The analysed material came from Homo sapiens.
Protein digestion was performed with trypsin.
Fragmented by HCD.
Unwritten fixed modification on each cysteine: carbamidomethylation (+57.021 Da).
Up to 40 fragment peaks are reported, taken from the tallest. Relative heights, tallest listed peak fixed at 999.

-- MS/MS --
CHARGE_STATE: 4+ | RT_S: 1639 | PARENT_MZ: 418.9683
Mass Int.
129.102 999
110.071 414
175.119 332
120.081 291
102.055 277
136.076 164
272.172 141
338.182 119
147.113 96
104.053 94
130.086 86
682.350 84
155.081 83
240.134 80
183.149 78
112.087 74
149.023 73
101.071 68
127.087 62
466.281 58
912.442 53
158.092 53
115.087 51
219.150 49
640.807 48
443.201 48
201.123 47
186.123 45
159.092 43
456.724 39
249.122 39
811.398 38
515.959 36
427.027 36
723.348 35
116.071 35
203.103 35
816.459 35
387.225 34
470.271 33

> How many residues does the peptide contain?
13 residues long.

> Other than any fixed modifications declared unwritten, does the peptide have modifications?
Nope.

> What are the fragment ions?
102.055 imm(E), 112.087 imm(R-NH3), 120.081 imm(F), 136.076 imm(Y), 158.092 y1-NH3, 175.119 y1, 338.182 y2, 456.724 y7++, 466.281 y3, 640.807 y10-H2O++, 682.350 y5, 723.348 y11++, 811.398 y6, 912.442 y7

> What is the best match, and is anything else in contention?
KVFEEKTESEKYR (prob. 99%)

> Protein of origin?
Mitochondrial transcription rescue factor 1 (MTRES1, Q9P0P8), residues 210 to 222.

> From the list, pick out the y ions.
y1, y2, y3, y5, y6, y7 and y11.

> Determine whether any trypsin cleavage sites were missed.
Yes, 3; the enzyme did not cut after K1, K6 and K11.

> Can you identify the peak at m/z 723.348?
m/z 723.348, ion y11++, the last 11 residues (FEEKTESEKYR), charge 2+.